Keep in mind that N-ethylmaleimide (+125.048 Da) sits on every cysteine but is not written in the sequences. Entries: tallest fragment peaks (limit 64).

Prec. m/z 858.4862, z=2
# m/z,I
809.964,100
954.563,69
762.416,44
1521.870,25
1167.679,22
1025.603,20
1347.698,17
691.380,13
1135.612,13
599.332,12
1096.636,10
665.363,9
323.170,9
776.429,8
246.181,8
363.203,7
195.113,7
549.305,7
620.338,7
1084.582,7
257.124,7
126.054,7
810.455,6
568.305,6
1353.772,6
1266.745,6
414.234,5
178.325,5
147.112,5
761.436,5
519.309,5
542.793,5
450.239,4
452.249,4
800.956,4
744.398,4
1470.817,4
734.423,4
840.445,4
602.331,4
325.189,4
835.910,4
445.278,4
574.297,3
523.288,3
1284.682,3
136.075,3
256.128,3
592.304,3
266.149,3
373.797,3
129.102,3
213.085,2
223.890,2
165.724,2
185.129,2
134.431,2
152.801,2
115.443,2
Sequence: PPPASVAAAPPQLSSVVK
Probability correct: 0.99
Mods: none
Monoisotopic mass: 1714.9618 Da
Mass error: -2.3 ppm
Backbone bonds with an ion: 13 of 17
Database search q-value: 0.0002
Precursor neutral mass: 1714.958 Da
Peptide ends: one end was not made by the enzyme
Stretches of unproven order: P3-A4, P10-Q12, S15-V16
Fragment assignments:
m/z 809.964: y_17++
m/z 954.563: y_9
m/z 762.416: b_9
m/z 1521.870: y_16
m/z 1167.679: y_12
m/z 1025.603: y_10
m/z 691.380: b_8
m/z 1096.636: y_11
m/z 323.170: int. PPQ
m/z 246.181: y_2
m/z 363.203: b_4
m/z 195.113: b_2
m/z 549.305: b_6
m/z 620.338: b_7
m/z 1084.582: b_12
m/z 1353.772: y_14
m/z 1266.745: y_13
m/z 147.112: y_1
m/z 761.436: y_16++
m/z 519.309: y_5
m/z 450.239: b_5
m/z 452.249: int. PPASV
m/z 800.956: y_17-H2O++
m/z 744.398: b_9-H2O
m/z 1470.817: b_16
m/z 734.423: a_9
m/z 602.331: b_7-H2O
m/z 523.288: int. PPQLS
m/z 1284.682: b_14
m/z 256.128: int. PAS
m/z 266.149: int. PPA
m/z 129.102: y_1-H2O

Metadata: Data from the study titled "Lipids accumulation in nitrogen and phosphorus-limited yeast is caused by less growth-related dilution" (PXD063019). Organisms in this study: Yarrowia lipolytica and Rhodotorula toruloides. Conditions of this sample: strain: IFO0880; material: cells; method: label-free data-dependent acquisition, Orbitrap Fusion Lumos. Enzymatic digestion was performed using trypsin. Fragmentation | HCD.